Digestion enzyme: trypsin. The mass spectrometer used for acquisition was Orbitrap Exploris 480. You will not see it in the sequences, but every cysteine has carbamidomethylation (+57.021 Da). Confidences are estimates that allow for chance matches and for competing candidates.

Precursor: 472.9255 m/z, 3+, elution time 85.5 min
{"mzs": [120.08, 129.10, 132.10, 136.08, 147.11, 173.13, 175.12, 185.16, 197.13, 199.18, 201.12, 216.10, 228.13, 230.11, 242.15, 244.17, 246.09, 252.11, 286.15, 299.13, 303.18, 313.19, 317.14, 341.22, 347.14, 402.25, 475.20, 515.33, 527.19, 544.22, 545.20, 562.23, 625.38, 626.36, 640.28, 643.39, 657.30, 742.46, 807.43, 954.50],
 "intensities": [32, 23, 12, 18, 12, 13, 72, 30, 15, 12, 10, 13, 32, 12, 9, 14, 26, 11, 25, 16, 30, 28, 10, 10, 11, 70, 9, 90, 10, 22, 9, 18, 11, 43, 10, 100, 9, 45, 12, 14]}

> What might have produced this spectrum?
MNTQSIVQLVQR
Confidence in the match: secure, 99%
Close rivals: none found

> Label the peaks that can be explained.
m/z 173.13: internal SI-CO
m/z 175.12: y1
m/z 201.12: internal SI
m/z 216.10: internal NT
m/z 228.13: internal VQ
m/z 230.11: internal TQ
m/z 242.15: internal QL
m/z 246.09: b2
m/z 286.15: y2-NH3
m/z 299.13: internal TQS-H2O
m/z 303.18: y2
m/z 317.14: internal TQS
m/z 341.22: internal IVQ
m/z 347.14: b3
m/z 402.25: y3
m/z 475.20: b4
m/z 515.33: y4
m/z 544.22: b5-H2O
m/z 545.20: b5-NH3
m/z 562.23: b5
m/z 626.36: y5-NH3
m/z 643.39: y5
m/z 657.30: b6-H2O
m/z 742.46: y6

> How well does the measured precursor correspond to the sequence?
By calculation the m/z is 472.9258, which means an error of -0.6 ppm.

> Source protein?
Acetyl-CoA carboxylase 1 (ACACA, Q13085, Homo sapiens), residues 963 to 974 (not unique: other genes encoding it, 2).

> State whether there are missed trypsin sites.
No missed cleavages.